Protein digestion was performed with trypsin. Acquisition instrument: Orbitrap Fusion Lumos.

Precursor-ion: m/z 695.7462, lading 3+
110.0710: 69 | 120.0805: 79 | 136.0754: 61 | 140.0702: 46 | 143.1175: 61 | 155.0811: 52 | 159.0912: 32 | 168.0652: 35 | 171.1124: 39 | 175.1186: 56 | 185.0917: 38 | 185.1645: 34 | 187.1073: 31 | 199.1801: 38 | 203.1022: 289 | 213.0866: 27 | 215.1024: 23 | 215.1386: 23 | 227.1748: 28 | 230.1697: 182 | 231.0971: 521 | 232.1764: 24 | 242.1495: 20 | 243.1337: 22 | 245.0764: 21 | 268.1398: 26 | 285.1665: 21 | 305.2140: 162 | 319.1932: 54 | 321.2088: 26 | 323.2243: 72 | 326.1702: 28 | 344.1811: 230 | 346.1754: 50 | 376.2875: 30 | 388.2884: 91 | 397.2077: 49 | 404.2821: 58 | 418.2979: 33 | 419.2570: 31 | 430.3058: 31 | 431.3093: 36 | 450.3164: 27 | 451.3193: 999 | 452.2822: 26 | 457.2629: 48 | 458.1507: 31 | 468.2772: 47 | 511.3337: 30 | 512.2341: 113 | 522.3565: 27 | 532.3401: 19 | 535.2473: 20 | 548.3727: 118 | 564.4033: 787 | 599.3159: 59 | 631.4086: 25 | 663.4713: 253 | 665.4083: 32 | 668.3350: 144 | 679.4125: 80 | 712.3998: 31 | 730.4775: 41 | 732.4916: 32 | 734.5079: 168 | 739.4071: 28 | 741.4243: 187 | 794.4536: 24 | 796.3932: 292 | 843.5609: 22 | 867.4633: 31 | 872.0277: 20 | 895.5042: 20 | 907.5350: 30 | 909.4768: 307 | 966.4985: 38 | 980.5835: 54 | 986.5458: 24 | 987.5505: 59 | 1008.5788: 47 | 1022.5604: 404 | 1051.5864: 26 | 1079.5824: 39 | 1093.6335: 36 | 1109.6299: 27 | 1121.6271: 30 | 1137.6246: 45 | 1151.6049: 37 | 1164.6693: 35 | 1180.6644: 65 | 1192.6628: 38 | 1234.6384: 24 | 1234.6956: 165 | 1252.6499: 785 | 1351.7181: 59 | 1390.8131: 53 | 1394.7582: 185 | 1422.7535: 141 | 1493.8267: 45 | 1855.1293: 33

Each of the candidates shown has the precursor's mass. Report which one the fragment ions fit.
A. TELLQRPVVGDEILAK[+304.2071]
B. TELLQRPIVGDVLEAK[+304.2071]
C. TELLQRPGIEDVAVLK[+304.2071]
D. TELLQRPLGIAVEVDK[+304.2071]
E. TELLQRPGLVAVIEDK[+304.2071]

It's C: TELLQRPGIEDVAVLK[+304.2071].

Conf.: 0.99
Peaks accounted for:
  143.1175 internal GI-CO
  155.0811 internal PG
  171.1124 internal GI
  187.1073 internal DV-CO
  199.1801 internal LL-CO
  203.1022 a2+
  213.0866 b2-H2O+
  215.1024 internal DV
  215.1386 internal EL-CO
  227.1748 internal LL
  231.0971 b2+
  242.1495 internal LQ
  243.1337 internal EL
  245.0764 internal ED
  285.1665 internal QR
  305.2140 cleaved tag
  326.1702 b3-H2O+
  344.1811 b3+
  397.2077 internal PGIE
  451.3193 y1+
  457.2629 b4+
  511.3337 internal LLQR
  512.2341 internal PGIED
  564.4033 y2+
  663.4713 y3+
  734.5079 y4+
  741.4243 b6+
  895.5042 b8+
  980.5835 a9+
  1008.5788 b9+
  1109.6299 a10+
  1137.6246 b10+
  1234.6384 b11-H2O+
  1252.6499 b11+
  1351.7181 b12+
  1394.7582 a13+
  1422.7535 b13+
  1855.1293 y14+